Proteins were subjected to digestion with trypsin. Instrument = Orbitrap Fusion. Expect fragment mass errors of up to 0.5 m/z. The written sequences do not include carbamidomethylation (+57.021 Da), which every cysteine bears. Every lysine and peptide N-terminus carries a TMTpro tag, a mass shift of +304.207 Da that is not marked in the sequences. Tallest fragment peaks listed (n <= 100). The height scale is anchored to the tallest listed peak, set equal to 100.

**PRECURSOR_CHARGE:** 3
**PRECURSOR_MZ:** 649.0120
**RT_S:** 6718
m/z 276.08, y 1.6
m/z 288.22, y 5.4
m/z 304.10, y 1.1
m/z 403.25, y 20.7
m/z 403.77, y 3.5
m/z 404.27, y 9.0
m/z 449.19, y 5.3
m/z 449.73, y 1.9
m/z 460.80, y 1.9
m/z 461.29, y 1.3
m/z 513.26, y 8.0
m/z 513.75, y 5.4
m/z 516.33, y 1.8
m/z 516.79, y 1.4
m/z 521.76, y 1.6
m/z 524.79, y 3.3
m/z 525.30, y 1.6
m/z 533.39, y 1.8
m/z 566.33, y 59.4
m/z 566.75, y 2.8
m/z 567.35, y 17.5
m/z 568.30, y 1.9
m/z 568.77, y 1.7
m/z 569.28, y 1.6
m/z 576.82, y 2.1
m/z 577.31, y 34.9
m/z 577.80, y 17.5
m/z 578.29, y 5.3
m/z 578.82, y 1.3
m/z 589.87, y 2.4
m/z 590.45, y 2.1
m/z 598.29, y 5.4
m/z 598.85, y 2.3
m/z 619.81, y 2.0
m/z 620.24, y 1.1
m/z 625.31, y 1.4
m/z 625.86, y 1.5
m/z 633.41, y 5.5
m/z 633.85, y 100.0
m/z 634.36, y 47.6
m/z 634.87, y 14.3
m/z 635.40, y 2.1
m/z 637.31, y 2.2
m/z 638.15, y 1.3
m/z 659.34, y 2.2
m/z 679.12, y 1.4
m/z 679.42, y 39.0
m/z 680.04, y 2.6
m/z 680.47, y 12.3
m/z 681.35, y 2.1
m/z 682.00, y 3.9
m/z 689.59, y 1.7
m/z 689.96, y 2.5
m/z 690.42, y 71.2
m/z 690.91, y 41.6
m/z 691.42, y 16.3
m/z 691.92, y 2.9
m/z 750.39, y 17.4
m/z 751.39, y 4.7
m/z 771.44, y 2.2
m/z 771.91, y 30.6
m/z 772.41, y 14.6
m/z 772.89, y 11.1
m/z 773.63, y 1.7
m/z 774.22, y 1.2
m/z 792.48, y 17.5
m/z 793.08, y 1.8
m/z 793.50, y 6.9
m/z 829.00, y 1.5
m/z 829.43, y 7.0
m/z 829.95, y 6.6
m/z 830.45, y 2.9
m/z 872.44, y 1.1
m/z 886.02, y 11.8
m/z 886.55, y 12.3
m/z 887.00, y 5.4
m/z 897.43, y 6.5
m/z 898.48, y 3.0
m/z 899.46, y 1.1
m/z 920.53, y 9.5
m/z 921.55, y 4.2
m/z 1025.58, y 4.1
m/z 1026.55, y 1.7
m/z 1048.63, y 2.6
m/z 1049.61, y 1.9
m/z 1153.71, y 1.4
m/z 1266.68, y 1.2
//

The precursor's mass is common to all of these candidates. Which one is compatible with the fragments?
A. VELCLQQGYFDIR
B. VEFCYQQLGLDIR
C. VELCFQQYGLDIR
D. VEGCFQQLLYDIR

Candidate D.

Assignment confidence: very high
Interpreted peaks: 288.22 [y2 +IR], 403.25 [y3 +D], 566.33 [y4 +Y], 679.42 [y5 +L], 792.48 [y6 +L], 920.53 [y7 +Q], 1048.63 [y8 +Q], 524.79 [y8²⁺], 598.29 [y9²⁺ +F], 771.44 [y12²⁺ +EGC], 590.45 [b3 +VEG], 750.39 [b4 +C], 897.43 [b5 +F], 1025.58 [b6 +Q], 513.26 [b6²⁺], 577.31 [b7²⁺ +Q], 1266.68 [b8 +L], 633.85 [b8²⁺], 690.42 [b9²⁺ +L], 829.43 [b11²⁺ +YD], 886.02 [b12²⁺ +I], 751.39 [b4 13C], 898.48 [b5 13C], 921.55 [y7 13C], 1026.55 [b6 13C], 1049.61 [y8 13C]